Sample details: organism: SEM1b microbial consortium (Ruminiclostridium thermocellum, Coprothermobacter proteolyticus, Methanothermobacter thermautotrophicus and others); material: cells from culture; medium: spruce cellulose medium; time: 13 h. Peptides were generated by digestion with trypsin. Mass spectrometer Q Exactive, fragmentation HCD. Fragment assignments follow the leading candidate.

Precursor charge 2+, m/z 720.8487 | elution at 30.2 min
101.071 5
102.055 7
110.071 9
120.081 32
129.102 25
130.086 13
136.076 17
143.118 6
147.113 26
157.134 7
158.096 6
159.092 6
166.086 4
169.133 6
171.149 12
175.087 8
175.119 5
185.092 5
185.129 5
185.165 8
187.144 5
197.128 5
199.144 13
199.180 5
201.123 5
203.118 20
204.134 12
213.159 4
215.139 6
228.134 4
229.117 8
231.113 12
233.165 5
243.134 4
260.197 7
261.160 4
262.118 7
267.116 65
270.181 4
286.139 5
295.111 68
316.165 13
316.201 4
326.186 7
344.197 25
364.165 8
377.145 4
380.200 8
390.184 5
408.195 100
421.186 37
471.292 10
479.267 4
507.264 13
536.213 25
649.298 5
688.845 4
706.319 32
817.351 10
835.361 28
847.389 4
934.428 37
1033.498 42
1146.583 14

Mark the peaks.
imm E 102.055
imm F 120.081
y1-H2O 129.102
y1-NH3 130.086
y1 147.113
int. VV-CO 171.149
int. IV-CO 185.165
int. VV 199.144
int. VE-CO 201.123
y2 204.134
int. IV 213.159
int. VE 229.117
b2-CH4SO 231.113
int. FI-CO 233.165
int. FI 261.160
a2 267.116
int. VEG 286.139
b2 295.111
b3-CH4SO 344.197
y3 364.165
a3 380.200
b3-H2O 390.184
b3 408.195
y4 421.186
a4 479.267
b4 507.264
y5 536.213
y6 649.298
prec-CH4SO++ 688.845
y7 706.319
y8-H2O 817.351
y8 835.361
y9 934.428
y10 1033.498
y11 1146.583

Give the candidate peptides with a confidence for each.
M(+15.99)FIVVEGIDGC(+57.02)GK (0.99)

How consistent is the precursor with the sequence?
The mass error is +2.8 ppm, as the calculated m/z is 720.8467.

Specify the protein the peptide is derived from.
Thymidylate kinase (tmk, B5Y7S6, Coprothermobacter proteolyticus), residues 1 to 13.